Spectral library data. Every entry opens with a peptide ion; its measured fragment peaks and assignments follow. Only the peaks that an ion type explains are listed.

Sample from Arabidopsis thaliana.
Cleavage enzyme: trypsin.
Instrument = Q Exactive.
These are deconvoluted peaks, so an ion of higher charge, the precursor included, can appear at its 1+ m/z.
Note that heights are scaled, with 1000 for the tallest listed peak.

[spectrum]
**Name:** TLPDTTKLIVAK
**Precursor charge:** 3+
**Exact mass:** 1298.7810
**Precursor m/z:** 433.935
|mz|INTENSITY|ion|
|-----|-----|-----|
|129.102|340|y1-H2O|
|130.086|114|y1-NH3|
|147.113|201|y1|
|183.149|58|int. LP-CO|
|185.092|39|int. PD-CO|
|187.144|1000|a2|
|201.123|93|y2-NH3|
|211.144|43|int. LP|
|213.087|102|int. PD|
|215.139|87|b2|
|218.150|107|y2|
|430.303|39|y4|
|437.291|40|y8²⁺|
|494.806|45|y9²⁺|
|873.569|89|y8|
|988.599|90|y9|
|1085.658|336|y10|
Conf.: 99%

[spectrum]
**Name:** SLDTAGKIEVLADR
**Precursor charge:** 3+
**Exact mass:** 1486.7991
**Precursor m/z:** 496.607
|mz|INTENSITY|ion|
|-----|-----|-----|
|173.128|1000|a2|
|175.119|294|y1|
|201.123|258|b2|
|474.264|83|y4|
|536.308|97|y10²⁺|
|573.335|103|y5|
|702.377|334|y6|
|815.455|367|y7|
|1287.683|291|y12|
Conf.: 99%